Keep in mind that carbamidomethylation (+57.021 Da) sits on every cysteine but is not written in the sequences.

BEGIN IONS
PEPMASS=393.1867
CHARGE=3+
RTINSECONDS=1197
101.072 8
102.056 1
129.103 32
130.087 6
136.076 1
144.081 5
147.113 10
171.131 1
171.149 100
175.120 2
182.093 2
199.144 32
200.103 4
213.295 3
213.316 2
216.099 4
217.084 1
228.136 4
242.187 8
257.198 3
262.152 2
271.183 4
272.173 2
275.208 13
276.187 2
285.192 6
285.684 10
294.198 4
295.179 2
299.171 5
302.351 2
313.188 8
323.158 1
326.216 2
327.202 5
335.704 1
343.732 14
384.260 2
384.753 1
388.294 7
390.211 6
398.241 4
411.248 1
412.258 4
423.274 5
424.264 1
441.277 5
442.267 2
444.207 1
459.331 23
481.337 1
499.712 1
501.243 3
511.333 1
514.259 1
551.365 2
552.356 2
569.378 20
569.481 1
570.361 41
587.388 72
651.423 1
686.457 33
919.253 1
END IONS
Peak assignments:
175.120 → y1
262.152 → y2
390.211 → y4
216.099 → b2
444.207 → b4
501.243 → y5-NH3
101.072 → imm Q
102.056 → imm E
Interpretation: TNVEESQGASR
Estimated probability: 0.90
Elemental formula: C45H76N16O21; Explained intensity: 5%; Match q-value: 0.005; Taxon: Saccharomyces cerevisiae; Precursor neutral mass: 1176.538 Da
Apparently also in the isolation window: VVQALKK, charge 2, m/z 393.27; its peaks: y1 147.113, b2 199.144, y2 275.208, b3 327.202, y3 388.294, b4 398.241, y4 459.331, y5 587.388, y6 686.457

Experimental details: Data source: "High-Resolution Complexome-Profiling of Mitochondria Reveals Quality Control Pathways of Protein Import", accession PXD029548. The sample derives from Saccharomyces cerevisiae. Recorded for this sample: material: isolated mitochondria; extract: digitonin-solubilised protein complexes, blue native gel slice; fraction: gel slice 113. Proteolysis was carried out with trypsin. The instrument was Orbitrap Exploris 480.